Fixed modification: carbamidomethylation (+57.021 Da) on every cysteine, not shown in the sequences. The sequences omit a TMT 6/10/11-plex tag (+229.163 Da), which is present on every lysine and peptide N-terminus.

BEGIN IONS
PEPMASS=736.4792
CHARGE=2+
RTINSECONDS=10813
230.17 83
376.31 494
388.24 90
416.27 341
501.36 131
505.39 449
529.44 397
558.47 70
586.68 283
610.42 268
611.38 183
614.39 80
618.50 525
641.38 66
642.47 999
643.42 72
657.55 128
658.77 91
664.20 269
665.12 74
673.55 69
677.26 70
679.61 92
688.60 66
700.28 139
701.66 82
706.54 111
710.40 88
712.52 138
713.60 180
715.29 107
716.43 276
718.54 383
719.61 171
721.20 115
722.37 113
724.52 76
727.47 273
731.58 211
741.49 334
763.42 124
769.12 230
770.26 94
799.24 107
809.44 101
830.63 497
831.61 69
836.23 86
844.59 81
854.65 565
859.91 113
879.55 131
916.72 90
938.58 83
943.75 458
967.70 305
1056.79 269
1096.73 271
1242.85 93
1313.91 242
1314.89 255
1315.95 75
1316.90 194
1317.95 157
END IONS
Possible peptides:
* GEILVIIEK	90%
Calculated monoisotopic mass: 1470.9427 Da; Precursor error: +0.8 ppm; Bonds covered: 7 of 8
Peak identities: y1 (376.31), y2 (505.39), y3 (618.50), y4 (731.58), y5 (830.63), y6 (943.75), y7 (1056.79), b2 (416.27), b3 (529.44), b4 (642.47), b5 (741.49), b6 (854.65), b7 (967.70), b8 (1096.73), b5-17 (724.52), a2 (388.24), a3 (501.36), a4 (614.39), y4-18 or a5 (713.60), precursor-18^2 (727.47), b4 iso1 (643.42), y5 iso1 (831.61)

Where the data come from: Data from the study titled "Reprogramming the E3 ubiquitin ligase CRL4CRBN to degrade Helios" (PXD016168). Sample: Homo sapiens. Sample conditions: run type: fraction series; strain: Jurkat; material: cells; health: T-cell acute lymphoblastic leukemia cell line; time: 4 hours; tmt channels: vehicle (DMSO) x3, ALV1 1 µM, ALV2 1 µM; fraction: 21. Protein cleavage by trypsin. Instrument: Orbitrap Fusion Lumos, CID. MS2 resolution: low (0.5 m/z tolerance).